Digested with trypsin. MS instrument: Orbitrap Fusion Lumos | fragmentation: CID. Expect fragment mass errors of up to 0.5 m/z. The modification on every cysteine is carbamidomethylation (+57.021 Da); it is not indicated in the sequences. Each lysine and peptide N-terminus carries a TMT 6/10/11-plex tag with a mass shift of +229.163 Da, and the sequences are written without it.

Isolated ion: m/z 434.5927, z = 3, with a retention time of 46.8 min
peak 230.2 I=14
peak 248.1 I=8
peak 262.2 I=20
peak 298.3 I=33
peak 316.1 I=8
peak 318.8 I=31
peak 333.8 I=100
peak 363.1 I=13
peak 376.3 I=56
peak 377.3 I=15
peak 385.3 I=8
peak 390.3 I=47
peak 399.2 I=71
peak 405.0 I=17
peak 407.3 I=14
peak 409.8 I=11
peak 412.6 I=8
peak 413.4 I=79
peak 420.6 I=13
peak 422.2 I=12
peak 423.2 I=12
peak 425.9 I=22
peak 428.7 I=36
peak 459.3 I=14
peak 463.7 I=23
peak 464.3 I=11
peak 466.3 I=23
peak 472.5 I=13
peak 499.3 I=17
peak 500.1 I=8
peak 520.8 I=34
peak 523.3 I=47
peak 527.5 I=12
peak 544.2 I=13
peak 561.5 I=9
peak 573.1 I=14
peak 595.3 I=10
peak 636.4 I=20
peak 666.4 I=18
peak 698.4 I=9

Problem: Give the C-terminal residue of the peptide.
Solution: Lysine, K.

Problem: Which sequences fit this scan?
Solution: VHEALM(ox)K (confident)

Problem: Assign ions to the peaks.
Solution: y1 376.3 | y2 523.3 | y2^2 262.2 | y3 636.4 | y3^2 318.8 | b2 466.3 | b3 595.3 | b3^2 298.3 | b4 666.4 | b4^2 333.8 | b5^2 390.3 | precursor-H2O^3 428.7 | y1 iso1 377.3

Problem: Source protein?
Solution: Sodium-driven chloride bicarbonate exchanger (Slc4a10, Q5DTL9), residues 213 to 219.

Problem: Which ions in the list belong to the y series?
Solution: y1, y2 and y3.

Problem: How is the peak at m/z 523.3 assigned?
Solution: It is y2 at m/z 523.3: the last 2 residues (MK), charge 1+.